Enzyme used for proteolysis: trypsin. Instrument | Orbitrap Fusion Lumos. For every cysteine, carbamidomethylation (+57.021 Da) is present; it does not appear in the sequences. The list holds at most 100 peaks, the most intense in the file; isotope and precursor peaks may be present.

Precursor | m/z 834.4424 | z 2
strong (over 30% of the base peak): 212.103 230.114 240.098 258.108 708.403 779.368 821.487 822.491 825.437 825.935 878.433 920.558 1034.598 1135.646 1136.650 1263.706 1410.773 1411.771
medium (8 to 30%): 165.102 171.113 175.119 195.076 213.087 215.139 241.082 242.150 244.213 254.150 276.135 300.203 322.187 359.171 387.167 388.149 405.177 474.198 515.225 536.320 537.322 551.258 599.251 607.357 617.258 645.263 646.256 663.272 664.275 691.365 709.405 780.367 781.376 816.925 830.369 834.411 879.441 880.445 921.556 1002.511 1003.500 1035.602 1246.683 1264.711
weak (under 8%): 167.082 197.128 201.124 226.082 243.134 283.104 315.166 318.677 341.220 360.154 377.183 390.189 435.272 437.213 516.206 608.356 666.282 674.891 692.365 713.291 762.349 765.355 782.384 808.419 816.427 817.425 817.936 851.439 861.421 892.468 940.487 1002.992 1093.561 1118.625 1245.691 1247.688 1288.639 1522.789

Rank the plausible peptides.
QEFQTNVLTATLFR 99%

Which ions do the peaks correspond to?
y10: 1135.65
y7: 821.49
y9: 1034.60
y6: 708.40
y12: 1410.77
prec-H2O++: 825.44
y10 iso1: 1136.65
y11: 1263.71
b2: 258.11
y8: 920.56
prec-H2O++ iso1: 825.94
a2: 230.11
b2-H2O: 240.10
y12 iso1: 1411.77
y7 iso1: 822.49
b3: 405.18
internal FQ: 276.14
y9 iso1: 1035.60
y11 iso1: 1264.71
y5: 607.36
b3-NH3: 388.15
y1: 175.12
b3-H2O: 387.17
y4: 536.32
y8 iso1: 921.56
y6 iso1: 709.41
b2-NH3: 241.08
y11-NH3: 1246.68
b7-NH3: 830.37
b5-NH3: 617.26
b4-H2O: 515.23
internal LT: 215.14
y2: 322.19
y4 iso1: 537.32
y5 iso1: 608.36
y3: 435.27
y11-NH3 iso1: 1247.69
internal LT-H2O: 197.13
b4-NH3: 516.21
internal TNV: 315.17
y10-NH3: 1118.63
y13-NH3: 1522.79
y11-H2O: 1245.69
a3: 377.18

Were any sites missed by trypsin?
No.

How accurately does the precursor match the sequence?
Calculation gives m/z 834.4412, hence an error of +1.4 ppm.